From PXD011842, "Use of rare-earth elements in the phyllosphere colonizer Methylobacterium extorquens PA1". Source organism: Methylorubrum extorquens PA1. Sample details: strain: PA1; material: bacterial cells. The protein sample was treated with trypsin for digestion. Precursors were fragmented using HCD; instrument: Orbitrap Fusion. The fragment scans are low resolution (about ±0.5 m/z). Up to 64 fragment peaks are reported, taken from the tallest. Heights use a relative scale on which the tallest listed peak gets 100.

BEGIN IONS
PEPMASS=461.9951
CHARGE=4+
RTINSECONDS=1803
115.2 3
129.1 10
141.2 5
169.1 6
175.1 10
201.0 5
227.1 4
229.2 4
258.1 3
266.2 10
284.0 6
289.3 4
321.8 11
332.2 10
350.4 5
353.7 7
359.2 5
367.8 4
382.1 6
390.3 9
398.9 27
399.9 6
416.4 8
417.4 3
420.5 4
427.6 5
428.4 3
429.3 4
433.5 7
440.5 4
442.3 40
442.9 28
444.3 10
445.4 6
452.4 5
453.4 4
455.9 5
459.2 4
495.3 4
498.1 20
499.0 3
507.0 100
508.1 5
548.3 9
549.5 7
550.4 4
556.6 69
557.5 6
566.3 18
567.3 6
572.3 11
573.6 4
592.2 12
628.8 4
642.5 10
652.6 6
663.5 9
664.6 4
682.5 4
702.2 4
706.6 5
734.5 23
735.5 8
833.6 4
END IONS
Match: ALHEDPAVESPVRPATR
Probability: 0.99
Modifications: none | Chemical formula: C79H129N25O26 | Theoretical neutral mass: 1843.9541 Da | Error: -1.5 ppm | Explained intensity: 55% | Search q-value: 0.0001 | Neutral mass: 1843.951 Da
Labelled peaks:
175.1: y1
444.3: y4
398.9: y7²⁺
442.3: y8²⁺
507.0: y9²⁺
556.6: y10²⁺
566.3: b5
663.5: b6
332.2: b6²⁺
734.5: b7
833.6: b8
548.3: b5-H2O
592.2: y11²⁺ or y16³⁺
567.3: b5+i
664.6: b6+i
735.5: b7+i